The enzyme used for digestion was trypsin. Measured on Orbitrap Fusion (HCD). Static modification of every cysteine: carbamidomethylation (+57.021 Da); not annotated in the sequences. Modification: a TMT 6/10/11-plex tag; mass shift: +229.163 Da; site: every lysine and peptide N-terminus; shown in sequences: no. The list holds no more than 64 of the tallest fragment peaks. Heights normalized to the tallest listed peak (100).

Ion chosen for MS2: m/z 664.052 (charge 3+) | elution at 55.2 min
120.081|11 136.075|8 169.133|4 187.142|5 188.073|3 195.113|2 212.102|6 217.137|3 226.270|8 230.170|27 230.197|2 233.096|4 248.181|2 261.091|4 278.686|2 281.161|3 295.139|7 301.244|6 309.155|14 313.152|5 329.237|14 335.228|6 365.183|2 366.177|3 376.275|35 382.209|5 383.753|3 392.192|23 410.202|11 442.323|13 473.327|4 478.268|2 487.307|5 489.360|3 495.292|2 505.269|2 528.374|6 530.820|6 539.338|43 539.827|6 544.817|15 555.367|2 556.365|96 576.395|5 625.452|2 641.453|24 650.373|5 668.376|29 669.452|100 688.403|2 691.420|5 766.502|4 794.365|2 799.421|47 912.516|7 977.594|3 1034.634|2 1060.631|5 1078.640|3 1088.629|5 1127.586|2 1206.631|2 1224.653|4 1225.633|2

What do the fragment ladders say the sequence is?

For precursor m/z 664.052 and charge 3+: neutral mass 1989.134 Da.

Stepping through the y ions from the C-terminus, beginning from water plus a proton (19.018):
y1 376.275: +357.257 = K(+229.16)
y2 539.338: +163.063 = Y
y3 668.376: +129.038 = E
y4 799.421: +131.045 = M
y5 912.516: +113.095 = L/I
y? 1224.653: +312.137 = a gap, not read here
Final y -> MH+: 765.49 = a gap, not read here

Series: b; read from: N-terminus; start: a proton (1.007):
b1 329.237: +328.230 = V with the terminal +229.16
b2 442.323: +113.086 = L/I
b3 556.365: +114.042 = N
b4 669.452: +113.087 = L/I
b5 766.502: +97.050 = P
b7 977.594: +211.092 = a gap that could be N + P
b8 1078.640: +101.046 = T

The steps fix VLNLP{211.092}TLMEYK, where a mass stands for residues that they leave open. Each L may be isoleucine.

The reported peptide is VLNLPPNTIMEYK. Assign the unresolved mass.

211.092: PN, 211.096 by calculation
Total: 1989.137 Da calculated, 1989.134 Da from the precursor.

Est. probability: 0.99
Assigned peaks: 136.08 immonium Y, 195.11 int. PP, 212.10 int. PN, 230.17 intact tag, 233.10 int. ME-CO, 261.09 int. ME, 295.14 int. PNT-H2O, 301.24 a(1), 309.16 int. PPN, 313.15 int. PNT, 329.24 b(1), 376.28 y(1), 410.20 int. PPNT, 442.32 b(2), 528.37 a(3), 539.34 y(2), 556.37 b(3), 641.45 a(4), 650.37 y(3)-H2O, 668.38 y(3), 669.45 b(4), 766.50 b(5), 799.42 y(4), 912.52 y(5), 977.59 b(7), 1060.63 b(8)-H2O, 1078.64 b(8), 1127.59 y(7), 1206.63 y(8)-H2O, 1224.65 y(8)